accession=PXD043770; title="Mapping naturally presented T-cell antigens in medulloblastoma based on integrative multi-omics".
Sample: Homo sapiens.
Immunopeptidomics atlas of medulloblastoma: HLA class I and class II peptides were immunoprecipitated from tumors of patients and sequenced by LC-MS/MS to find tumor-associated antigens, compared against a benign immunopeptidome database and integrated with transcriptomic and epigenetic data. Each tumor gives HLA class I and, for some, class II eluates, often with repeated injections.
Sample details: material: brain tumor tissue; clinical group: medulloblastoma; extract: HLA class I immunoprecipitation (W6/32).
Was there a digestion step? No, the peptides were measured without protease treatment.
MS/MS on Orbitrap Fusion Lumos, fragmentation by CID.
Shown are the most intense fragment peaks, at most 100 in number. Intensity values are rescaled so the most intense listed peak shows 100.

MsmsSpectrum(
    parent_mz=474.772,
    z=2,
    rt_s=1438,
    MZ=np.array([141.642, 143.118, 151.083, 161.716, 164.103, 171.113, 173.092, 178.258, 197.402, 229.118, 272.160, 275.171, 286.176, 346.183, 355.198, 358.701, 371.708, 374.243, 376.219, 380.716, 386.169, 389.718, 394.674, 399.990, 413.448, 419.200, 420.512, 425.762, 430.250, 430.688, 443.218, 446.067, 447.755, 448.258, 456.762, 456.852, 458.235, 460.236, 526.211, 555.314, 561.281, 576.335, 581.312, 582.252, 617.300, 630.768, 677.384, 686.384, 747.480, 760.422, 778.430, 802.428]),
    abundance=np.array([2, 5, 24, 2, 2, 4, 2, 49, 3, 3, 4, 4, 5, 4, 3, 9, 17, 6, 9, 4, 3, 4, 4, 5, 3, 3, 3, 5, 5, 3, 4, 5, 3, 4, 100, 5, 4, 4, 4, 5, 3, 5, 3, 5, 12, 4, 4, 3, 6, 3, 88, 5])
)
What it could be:
1. AVTTTVTGAK (prob. 99%)
Mods: none
Calculated mass: 947.5288 Da
Intensity explained: 32%
Backbone bonds with an ion: 6 of 9
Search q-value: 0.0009
Neutral mass: 947.529 Da
Order taken from the database: A1-V2, T5-V6, G8-A9
Assigned peaks: [(275.171, "y3"), (376.219, "y4"), (576.335, "y6"), (677.384, "y7"), (778.430, "y8"), (389.718, "y8²⁺"), (171.113, "b2"), (272.160, "b3"), (802.428, "b9"), (760.422, "y8-H2O"), (380.716, "y8-H2O²⁺"), (430.250, "y9-H2O²⁺"), (355.198, "b4-H2O"), (555.314, "b6-H2O"), (143.118, "a2")]